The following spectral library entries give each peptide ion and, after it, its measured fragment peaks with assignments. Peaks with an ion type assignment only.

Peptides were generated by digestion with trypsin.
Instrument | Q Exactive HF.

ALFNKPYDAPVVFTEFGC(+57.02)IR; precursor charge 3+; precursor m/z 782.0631
120.081 100.0 immonium F
652.325 61.4 y5
882.407 54.6 y7
1029.479 46.9 y8
505.256 41.8 y4
175.119 39.6 y1
169.133 37.5 PV-CO internal
197.129 34.8 PV internal
1020.510 33.9 b9
157.134 32.6 a2
185.129 25.6 b2
1128.539 22.9 y9
376.150 20.4 PYD internal
447.190 20.3 PYDA internal
262.120 15.7 FN internal
136.076 14.9 immonium Y
365.128 14.3 FGC(+57.02) internal
1216.646 12.8 b11
288.202 11.6 y2
243.145 11.3 NK internal
169.097 10.8 AP internal
1227.606 10.7 y10
949.491 10.3 b8
488.229 9.5 y4-NH3
271.175 8.5 y2-NH3
249.125 8.4 FT internal
574.336 7.9 b5
ID confidence: 99%